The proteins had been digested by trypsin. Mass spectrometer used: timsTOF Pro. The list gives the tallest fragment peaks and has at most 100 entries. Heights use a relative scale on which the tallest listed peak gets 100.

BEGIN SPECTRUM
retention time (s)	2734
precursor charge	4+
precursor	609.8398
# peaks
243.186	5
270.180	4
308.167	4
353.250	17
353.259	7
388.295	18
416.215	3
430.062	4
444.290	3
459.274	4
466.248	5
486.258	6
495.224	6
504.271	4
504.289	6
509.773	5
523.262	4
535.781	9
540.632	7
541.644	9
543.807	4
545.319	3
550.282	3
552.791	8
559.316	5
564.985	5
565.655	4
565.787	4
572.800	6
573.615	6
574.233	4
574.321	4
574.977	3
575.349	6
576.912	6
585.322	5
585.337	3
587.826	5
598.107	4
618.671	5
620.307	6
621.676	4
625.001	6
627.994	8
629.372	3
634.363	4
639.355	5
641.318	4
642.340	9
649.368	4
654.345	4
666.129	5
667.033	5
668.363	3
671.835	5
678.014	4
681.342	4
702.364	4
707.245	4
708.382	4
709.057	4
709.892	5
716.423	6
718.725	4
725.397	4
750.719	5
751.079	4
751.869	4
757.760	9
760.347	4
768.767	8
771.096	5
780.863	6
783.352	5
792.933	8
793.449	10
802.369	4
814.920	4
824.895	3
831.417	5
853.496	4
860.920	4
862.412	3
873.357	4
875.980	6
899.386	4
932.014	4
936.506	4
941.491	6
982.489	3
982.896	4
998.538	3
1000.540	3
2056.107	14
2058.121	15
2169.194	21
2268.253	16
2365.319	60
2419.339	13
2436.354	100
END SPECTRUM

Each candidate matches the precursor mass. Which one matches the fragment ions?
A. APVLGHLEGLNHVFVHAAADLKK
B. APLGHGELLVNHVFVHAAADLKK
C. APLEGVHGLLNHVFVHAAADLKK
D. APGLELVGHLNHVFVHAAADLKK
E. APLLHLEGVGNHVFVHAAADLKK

A fits best. Compare the matched b and y ions: 13 for A, 9 for B, 10 for C, 9 for D and 9 for E.

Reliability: very strong, 98%
Explained peaks: int. VLG = 270.180, y3 = 388.295, y15(3+) = 540.632, b16(3+) = 574.321, b18(3+) = 621.676, y18(3+) = 667.033, y7 = 716.423, y13(2+) = 725.397, y8 = 853.496, b18(2+) = 932.014, y19 = 2056.107, y20 = 2169.194, y21 = 2268.253, y22 = 2365.319, precursor = 2436.354